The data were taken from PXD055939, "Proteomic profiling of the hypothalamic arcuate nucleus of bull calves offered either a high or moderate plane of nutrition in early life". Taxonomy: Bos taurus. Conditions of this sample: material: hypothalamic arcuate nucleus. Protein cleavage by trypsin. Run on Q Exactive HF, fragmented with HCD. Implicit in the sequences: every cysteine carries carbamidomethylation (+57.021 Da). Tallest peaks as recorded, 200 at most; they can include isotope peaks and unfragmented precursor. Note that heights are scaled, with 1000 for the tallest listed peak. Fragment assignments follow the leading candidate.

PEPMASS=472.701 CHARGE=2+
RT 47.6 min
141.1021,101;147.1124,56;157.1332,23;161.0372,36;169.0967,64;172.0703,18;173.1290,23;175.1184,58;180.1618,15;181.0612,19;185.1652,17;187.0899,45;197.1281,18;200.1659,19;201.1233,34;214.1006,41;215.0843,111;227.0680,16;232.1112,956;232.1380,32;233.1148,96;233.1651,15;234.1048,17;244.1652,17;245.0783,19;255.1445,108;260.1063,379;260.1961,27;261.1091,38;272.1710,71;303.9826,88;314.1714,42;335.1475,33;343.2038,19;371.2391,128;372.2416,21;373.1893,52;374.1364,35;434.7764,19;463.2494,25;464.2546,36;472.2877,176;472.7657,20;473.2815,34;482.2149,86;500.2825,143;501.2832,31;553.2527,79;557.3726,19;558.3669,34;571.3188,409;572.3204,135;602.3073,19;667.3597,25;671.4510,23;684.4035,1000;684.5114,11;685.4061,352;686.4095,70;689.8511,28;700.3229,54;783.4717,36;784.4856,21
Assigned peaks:
ion	m/z
y(1)	175.1184
b(2)-H2O	227.0680
b(2)	245.0783
y(2)	335.1475
b(3)-H2O	374.1364
y(3)	482.2149
y(4)	553.2527
y(5)	700.3229
Leading candidate: EDFAFCR [probable, 90%]
PTMs: only the fixed ones; Chemical formula: C41H57N11O13S; Monoisotopic mass: 943.3858 Da; Share of listed intensity explained: 7%; Bonds covered: 5 of 6; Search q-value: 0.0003; Source protein: Lysosomal alpha-mannosidase (MAN2B1, Q29451); Residues: 490-496; Measured neutral mass: 943.387 Da; Order taken from the database: E1-D2
Probable co-eluting peptide: CVLAEVPR, 2+, precursor 472.25. Ions: b(2) 260.1063, y(2) 272.1710, y(3) 371.2391, b(3) 373.1893, y(4) 500.2825, y(5) 571.3188, y(6) 684.4035, y(7) 783.4717